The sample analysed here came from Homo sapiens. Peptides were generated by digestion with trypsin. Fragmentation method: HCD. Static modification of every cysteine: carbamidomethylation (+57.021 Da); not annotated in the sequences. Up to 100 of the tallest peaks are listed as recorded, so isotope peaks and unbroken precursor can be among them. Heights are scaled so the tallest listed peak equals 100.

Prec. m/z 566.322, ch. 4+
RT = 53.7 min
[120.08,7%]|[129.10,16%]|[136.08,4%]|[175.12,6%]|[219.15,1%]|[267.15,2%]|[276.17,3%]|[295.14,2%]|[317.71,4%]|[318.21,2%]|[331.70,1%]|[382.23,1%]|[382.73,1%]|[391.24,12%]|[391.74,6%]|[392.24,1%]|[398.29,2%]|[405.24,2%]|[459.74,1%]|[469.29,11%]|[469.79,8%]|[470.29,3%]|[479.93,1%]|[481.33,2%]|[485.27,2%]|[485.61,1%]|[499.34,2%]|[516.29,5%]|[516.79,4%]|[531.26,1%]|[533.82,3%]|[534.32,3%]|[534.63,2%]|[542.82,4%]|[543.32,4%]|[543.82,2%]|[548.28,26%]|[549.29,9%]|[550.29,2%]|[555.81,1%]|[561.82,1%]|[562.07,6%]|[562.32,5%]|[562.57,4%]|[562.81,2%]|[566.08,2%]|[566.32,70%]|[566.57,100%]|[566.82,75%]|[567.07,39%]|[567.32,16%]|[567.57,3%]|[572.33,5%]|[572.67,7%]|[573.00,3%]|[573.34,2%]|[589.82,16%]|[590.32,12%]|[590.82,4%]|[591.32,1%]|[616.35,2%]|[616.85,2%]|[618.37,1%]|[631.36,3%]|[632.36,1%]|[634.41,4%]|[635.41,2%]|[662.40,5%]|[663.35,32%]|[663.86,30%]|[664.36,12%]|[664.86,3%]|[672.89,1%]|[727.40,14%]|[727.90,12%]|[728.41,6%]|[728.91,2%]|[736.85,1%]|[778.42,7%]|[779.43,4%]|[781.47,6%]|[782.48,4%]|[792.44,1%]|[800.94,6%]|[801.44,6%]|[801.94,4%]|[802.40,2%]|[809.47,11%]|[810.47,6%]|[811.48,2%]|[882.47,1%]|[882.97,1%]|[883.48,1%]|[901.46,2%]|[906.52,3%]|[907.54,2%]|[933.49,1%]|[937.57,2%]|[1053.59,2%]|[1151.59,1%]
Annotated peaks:
mz,ion
175.12,y1 +R
548.28,y4 +PFE
459.74,y7²⁺ +VRD
516.29,y8²⁺ +I
589.82,y9²⁺ +F
663.35,y10²⁺ +F
727.40,y11²⁺ +K
485.27,y11³⁺
800.94,y12²⁺ +F
882.47,y13²⁺ +Y
1053.59,y16²⁺ +LKT
398.29,b3 +RLK
499.34,b4 +T
662.40,b5 +Y
331.70,b5²⁺
809.47,b6 +F
405.24,b6²⁺
937.57,b7 +K
469.29,b7²⁺
542.82,b8²⁺ +F
672.89,b10²⁺ +FI
572.33,b13³⁺ +VRD
906.52,b14²⁺ +P
531.26,y4-NH3
901.46,y7-NH3
481.33,b4-H2O
792.44,b6-NH3
533.82,b8-H2O²⁺
634.41,a5
781.47,a6
561.82,prec-H2O⁴⁺
562.07,prec-NH3⁴⁺
566.32,prec⁴⁺
267.15,int(FF-CO)
276.17,int(FK)
295.14,int(FF)
120.08,immonium F
136.08,immonium Y
469.79,b7²⁺ isotope
470.29,b7²⁺ 2nd isotope
485.61,y11³⁺ isotope
516.79,y8²⁺ isotope
534.32,b8-H2O²⁺ isotope
543.32,b8²⁺ isotope
543.82,b8²⁺ 2nd isotope
549.29,y4 isotope
550.29,y4 2nd isotope
562.32,prec-NH3⁴⁺ isotope
562.57,prec-NH3⁴⁺ 2nd isotope
562.81,prec-NH3⁴⁺ 3rd isotope
566.57,prec⁴⁺ isotope
566.82,prec⁴⁺ 2nd isotope
567.07,prec⁴⁺ 3rd isotope
572.67,b13³⁺ isotope
573.00,b13³⁺ 2nd isotope
573.34,b13³⁺ 3rd isotope
590.32,y9²⁺ isotope
590.82,y9²⁺ 2nd isotope
591.32,y9²⁺ 3rd isotope
635.41,a5 isotope
663.86,y10²⁺ isotope
664.36,y10²⁺ 2nd isotope
664.86,y10²⁺ 3rd isotope
727.90,y11²⁺ isotope
728.41,y11²⁺ 2nd isotope
728.91,y11²⁺ 3rd isotope
782.48,a6 isotope
801.44,y12²⁺ isotope
801.94,y12²⁺ 2nd isotope
810.47,b6 isotope
811.48,b6 2nd isotope
882.97,y13²⁺ isotope
883.48,y13²⁺ 2nd isotope
Suggested sequence: RLKTYFKFFIVRDPFER
Conf.: very high
Modified residues: none
Bond coverage: 12 of 16
From protein: Carbohydrate sulfotransferase 10 (CHST10, O43529)
Measured neutral mass: 2261.259 Da